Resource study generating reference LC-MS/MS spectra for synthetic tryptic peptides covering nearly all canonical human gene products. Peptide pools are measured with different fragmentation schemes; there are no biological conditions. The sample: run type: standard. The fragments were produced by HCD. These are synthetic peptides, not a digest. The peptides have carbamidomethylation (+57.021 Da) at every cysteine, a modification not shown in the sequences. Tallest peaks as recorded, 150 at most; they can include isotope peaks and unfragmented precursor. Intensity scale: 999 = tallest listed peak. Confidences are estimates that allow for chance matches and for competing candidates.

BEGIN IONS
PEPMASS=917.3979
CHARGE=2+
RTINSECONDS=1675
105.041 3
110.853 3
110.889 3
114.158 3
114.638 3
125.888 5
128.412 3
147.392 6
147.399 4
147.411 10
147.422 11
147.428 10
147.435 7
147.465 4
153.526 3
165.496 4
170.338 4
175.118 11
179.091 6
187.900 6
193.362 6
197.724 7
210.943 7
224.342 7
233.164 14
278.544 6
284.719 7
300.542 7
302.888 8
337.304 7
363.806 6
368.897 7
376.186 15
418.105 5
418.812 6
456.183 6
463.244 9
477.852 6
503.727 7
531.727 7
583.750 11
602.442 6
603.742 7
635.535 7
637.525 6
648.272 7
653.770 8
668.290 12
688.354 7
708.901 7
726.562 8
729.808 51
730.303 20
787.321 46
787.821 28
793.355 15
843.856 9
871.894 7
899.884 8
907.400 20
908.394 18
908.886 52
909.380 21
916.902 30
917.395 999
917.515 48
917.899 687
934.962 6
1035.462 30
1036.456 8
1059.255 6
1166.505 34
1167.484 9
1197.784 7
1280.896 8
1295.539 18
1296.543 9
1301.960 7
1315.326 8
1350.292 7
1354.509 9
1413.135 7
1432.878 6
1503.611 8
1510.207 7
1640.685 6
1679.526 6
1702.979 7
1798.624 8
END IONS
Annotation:
175.12  y1 +R
463.24  y3 +CK
793.36  y6 +SNE
907.40  y7 +N
1035.46  y8 +Q
1166.51  y9 +M
583.75  y9++
1295.54  y10 +E
648.27  y10++
729.81  y11++ +Y
787.32  y12++ +D
843.86  y13++ +L
376.19  b3 +FLD
668.29  b5 +YE
1354.51  b11-NH3
233.16  a2
908.89  parent-NH3++
917.40  parent++
730.30  y11++ iso1
787.82  y12++ iso1
909.38  parent-NH3++ iso1
917.90  parent++ iso1
1036.46  y8 iso1
1296.54  y10 iso1
Match: FLDYEMQNSNECKR
Match confidence: almost certain
Modifications: only the fixed ones
Elemental formula: C76H116N22O27S2
Calculated mass: 1832.7822 Da
Intensity explained: 81%
Bond coverage: 10 of 13
Measured neutral mass: 1832.781 Da
Order taken from the database: S9-E11, C12-K13